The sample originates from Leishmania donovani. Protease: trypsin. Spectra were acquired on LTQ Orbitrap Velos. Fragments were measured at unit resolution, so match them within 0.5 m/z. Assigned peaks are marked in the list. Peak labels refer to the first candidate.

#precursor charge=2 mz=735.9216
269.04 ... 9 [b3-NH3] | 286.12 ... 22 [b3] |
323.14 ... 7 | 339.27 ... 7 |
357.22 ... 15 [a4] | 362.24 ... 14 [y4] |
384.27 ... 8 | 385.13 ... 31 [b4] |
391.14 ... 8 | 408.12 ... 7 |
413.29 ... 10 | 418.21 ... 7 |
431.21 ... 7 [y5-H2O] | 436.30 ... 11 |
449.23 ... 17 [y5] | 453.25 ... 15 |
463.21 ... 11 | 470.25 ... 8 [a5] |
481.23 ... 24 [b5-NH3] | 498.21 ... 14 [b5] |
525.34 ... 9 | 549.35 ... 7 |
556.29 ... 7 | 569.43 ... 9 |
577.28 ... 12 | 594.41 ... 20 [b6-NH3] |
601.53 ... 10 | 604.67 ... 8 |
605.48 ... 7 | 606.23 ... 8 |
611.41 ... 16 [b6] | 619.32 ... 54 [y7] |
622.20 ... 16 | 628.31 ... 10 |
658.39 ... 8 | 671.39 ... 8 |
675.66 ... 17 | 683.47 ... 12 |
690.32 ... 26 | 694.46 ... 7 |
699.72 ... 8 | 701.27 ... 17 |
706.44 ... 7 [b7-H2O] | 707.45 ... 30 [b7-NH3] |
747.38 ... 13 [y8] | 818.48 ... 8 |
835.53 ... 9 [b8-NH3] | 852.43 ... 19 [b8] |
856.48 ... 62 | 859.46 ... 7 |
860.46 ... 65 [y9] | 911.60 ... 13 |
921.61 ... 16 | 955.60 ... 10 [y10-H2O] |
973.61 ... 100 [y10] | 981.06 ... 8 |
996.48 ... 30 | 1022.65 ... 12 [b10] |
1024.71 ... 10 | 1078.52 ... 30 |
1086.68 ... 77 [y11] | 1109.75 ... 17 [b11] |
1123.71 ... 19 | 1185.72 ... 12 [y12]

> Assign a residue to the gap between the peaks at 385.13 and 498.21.
The residue mass of leucine or isoleucine (L/I) is 113.08, which matches the gap of 113.08.

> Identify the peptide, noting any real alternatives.
1. NGNVIILQGLSGTGK, probability 99%

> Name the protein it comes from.
Dullard-like phosphatase domain protein (CGC21_9035, A0A504X1D9), residues 353 to 367 (shared; other genes: 1).

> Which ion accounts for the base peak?
What appears at m/z 973.61 is y10, namely the last 10 residues (ILQGLSGTGK), charge 1+.